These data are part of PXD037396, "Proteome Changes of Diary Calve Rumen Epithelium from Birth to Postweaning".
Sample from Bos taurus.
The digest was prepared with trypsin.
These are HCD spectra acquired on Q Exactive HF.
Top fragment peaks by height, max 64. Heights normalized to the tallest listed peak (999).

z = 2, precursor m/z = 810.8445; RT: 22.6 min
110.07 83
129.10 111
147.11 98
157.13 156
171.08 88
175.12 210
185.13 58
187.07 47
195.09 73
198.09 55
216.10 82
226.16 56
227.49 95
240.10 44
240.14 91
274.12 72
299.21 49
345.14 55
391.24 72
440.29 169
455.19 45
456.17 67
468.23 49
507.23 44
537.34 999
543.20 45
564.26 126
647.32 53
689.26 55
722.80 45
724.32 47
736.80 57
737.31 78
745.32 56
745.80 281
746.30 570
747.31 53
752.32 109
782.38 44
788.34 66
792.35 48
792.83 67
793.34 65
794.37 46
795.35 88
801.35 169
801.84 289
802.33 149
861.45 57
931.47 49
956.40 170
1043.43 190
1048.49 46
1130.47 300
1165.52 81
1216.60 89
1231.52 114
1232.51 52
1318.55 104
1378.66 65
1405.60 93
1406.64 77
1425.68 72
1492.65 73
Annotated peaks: y1 (175.12); b2-H2O (198.09); b2 (216.10); y5 (507.23); y6 (564.26); y8 (752.32); prec-H2O++ (801.84); prec-NH3++ (802.33); y10 (956.40); y11 (1043.43); y12 (1130.47); y13 (1231.52); y14 (1318.55); y15 (1405.60)
Putative peptide: QSSSTSSFGGMGGGSMR
Match confidence: 0.99
Other possibilities: none
Formula: C62H101N21O26S2 | Monoisotopic mass: 1619.6668 Da | Share of listed intensity explained: 28% | Bonds covered: 10 of 16 | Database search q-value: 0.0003 | Protein's organism: Bos taurus | Order not shown by the fragments: Q1-S2, F8-G9, G10-M11, G13-M16